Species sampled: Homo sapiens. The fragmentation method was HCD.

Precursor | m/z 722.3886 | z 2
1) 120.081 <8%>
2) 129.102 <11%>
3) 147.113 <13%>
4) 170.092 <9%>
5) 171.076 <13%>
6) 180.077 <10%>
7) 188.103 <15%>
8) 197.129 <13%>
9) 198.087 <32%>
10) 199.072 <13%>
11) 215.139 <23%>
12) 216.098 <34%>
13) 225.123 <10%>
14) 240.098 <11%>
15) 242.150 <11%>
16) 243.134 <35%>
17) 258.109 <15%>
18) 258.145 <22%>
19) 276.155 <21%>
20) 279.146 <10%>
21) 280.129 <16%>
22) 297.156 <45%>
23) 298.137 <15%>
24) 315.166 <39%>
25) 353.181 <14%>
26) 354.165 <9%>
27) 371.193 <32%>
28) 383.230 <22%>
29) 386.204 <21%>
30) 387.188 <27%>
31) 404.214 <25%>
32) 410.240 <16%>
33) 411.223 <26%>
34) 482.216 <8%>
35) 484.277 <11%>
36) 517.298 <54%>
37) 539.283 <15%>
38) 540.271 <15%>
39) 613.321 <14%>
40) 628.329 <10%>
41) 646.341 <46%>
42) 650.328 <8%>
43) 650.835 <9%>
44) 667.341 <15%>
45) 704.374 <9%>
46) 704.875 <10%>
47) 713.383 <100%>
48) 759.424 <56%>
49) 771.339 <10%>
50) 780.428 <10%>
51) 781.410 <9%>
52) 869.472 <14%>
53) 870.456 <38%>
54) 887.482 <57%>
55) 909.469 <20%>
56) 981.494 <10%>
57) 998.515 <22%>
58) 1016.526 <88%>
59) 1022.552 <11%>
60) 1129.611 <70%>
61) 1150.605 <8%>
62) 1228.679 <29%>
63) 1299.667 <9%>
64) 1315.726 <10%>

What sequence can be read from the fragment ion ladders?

The precursor at m/z 722.3886 with charge 2+ has a neutral mass of 1442.763 Da.

Here is the y series, read from the C-terminus and starting from water plus a proton (19.018):
y1 147.113: +128.095 = K
y2 276.155: +129.042 = E
y3 404.214: +128.059 = Q
y4 517.298: +113.084 = L/I
y5 646.341: +129.043 = E
y6 759.424: +113.083 = L/I
y7 887.482: +128.058 = Q
y8 1016.526: +129.044 = E
y9 1129.611: +113.085 = L/I
y10 1228.679: +99.068 = V
Beyond the last y ion, up to the whole peptide (MH+): 215.09 = a gap that may be N + T, or Q + S (this step gives no order)

b-ion series, N-terminus onward, starting at 1.007 (a proton):
b2 216.098: +215.091 = a gap that may be N + T, or Q + S (this step gives no order)
b3 315.166: +99.068 = V

These singly charged ions give only part of the sequence: <215.091>VLEQLELQEK. Mass does not tell L from I, so L stands for either.

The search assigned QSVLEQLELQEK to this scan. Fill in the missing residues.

- QS: calculated 215.091, observed 215.091
The peptide's calculated mass is 1442.762 Da.

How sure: high
Fragment assignments: y1-H2O at 129.102, y1 at 147.113, a2 at 188.103, b2-H2O at 198.087, b2-NH3 at 199.072, internal LE-CO at 215.139, b2 at 216.098, internal LE-H2O at 225.123, internal EQ-H2O at 240.098, internal QL at 242.150, internal LE at 243.134, internal EQ at 258.109, y2-H2O at 258.145, y2 at 276.155, b3-H2O at 297.156, b3-NH3 at 298.137, b3 at 315.166, internal LEQ-H2O at 353.181, internal LEQ at 371.193, y3-H2O at 386.204, y3-NH3 at 387.188, y3 at 404.214, b4-H2O at 410.240, b4-NH3 at 411.223, internal LEQL at 484.277, y4 at 517.298, b5-H2O at 539.283, b5-NH3 at 540.271, y5-H2O at 628.329, y5 at 646.341, b6-H2O at 667.341, p-H2O 2+ at 713.383, y6 at 759.424, b7-H2O at 780.428, b7-NH3 at 781.410, y7-H2O at 869.472, y7-NH3 at 870.456, y7 at 887.482, b8-H2O at 909.469, y8-H2O at 998.515, y8 at 1016.526, b9-H2O at 1022.552, y9 at 1129.611, b10-H2O at 1150.605, y10 at 1228.679